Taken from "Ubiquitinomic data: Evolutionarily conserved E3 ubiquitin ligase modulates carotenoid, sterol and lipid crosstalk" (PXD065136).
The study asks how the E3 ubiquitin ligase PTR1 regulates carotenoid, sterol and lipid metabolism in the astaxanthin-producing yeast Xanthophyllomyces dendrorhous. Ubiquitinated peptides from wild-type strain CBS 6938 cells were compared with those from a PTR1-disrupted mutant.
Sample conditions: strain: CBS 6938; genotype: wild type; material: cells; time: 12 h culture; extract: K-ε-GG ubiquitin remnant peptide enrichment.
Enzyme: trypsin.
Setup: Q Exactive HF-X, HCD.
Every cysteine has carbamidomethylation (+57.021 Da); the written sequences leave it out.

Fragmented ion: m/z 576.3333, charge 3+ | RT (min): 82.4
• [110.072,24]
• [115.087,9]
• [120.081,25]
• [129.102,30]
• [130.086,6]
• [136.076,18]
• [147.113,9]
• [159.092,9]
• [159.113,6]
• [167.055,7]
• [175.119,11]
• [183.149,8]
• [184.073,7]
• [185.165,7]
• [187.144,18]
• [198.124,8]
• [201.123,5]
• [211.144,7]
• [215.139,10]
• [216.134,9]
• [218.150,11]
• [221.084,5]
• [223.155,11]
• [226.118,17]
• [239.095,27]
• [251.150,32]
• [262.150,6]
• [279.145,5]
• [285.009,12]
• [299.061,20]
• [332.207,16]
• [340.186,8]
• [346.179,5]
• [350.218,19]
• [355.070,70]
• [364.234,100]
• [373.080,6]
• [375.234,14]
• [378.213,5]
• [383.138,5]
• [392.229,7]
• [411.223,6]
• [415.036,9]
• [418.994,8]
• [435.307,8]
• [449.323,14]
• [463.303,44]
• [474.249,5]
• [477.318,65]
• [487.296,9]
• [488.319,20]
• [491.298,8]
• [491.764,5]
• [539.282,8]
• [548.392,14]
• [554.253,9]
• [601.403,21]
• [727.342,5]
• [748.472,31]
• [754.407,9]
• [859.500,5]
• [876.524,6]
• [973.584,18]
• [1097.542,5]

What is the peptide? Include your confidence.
{"SKPIEAQPQFLLLSR": "firm, 99%"}

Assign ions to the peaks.
120.08 (imm F) | 175.12 (y1) | 198.12 (b2-H2O) | 216.13 (b2) | 262.15 (y2) | 375.23 (y3) | 487.30 (y8++) | 488.32 (y4) | 601.40 (y5) | 748.47 (y6) | 754.41 (b7) | 859.50 (y7-NH3) | 876.52 (y7) | 973.58 (y8)

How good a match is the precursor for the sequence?
We calculate m/z 576.3332, so the error is +0.2 ppm.

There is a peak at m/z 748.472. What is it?
Identity of m/z 748.472: y6 - the last 6 residues (FLLLSR), charge 1+.

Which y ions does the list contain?
y1, y2, y3, y4, y5, y6, y7 and y8.

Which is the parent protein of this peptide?
Uncharacterized conserved protein (A0A0F7SRT5), residues 49 to 63.